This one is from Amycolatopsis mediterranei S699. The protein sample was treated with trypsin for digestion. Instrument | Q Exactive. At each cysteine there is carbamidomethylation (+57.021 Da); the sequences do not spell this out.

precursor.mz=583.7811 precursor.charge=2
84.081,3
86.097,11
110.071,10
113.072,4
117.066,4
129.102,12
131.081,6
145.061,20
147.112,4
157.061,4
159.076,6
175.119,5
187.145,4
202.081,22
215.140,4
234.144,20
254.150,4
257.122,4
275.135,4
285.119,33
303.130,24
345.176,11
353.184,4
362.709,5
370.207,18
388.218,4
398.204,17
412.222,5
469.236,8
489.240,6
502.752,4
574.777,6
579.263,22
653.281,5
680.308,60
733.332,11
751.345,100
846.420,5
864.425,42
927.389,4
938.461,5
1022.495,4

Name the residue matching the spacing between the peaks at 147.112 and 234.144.
Taking the difference yields 87.032, in agreement with serine (S), residue mass 87.032.

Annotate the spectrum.
147.112 -> y1; 234.144 -> y2; 579.263 -> y5; 680.308 -> y6; 751.345 -> y7; 864.425 -> y8; 1022.495 -> y10; 145.061 -> b2; 202.081 -> b3; 303.130 -> b4; 129.102 -> y1-H2O; 345.176 -> y3-H2O; 733.332 -> y7-H2O; 846.420 -> y8-H2O; 502.752 -> y10-H2O²⁺; 285.119 -> b4-H2O; 398.204 -> b5-H2O; 469.236 -> b6-H2O; 117.066 -> a2; 275.135 -> a4; 574.777 -> p-H2O²⁺; 131.081 -> int. GT-CO; 159.076 -> int. GT; 187.145 -> int. TL-CO; 215.140 -> int. TL; 84.081 -> immonium K-NH3; 86.097 -> immonium L/I

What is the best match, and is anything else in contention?
SGGTLATSEESK
Match confidence: almost certain
Could also be: none

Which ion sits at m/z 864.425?
The peak at m/z 864.425 is assigned to y8, which represents the last 8 residues (LATSEESK), charge 1+.